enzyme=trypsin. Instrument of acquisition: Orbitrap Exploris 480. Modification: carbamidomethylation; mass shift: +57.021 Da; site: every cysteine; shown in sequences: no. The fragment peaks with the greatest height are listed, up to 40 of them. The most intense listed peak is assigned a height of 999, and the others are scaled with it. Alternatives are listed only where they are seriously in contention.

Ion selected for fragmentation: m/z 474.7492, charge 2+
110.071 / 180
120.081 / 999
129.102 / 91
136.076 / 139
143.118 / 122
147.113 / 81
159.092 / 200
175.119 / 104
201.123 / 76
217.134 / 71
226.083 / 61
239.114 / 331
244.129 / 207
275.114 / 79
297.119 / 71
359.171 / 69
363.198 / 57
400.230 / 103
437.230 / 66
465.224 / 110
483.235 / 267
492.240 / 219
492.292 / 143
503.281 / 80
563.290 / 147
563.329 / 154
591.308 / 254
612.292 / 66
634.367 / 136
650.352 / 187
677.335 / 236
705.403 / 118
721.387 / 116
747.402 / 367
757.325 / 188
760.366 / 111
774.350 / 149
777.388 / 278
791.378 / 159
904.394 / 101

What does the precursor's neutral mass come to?
That works out to 947.484 Da: (m/z − 1.00728) × 2.

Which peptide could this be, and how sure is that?
ENAAAGIFR, probability 99%

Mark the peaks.
175.119 y1 | 492.292 y4 | 563.329 y5 | 634.367 y6 | 705.403 y7 | 226.083 b2-H2O | 297.119 b3-H2O | 120.081 immonium F

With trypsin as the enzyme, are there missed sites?
No missed sites.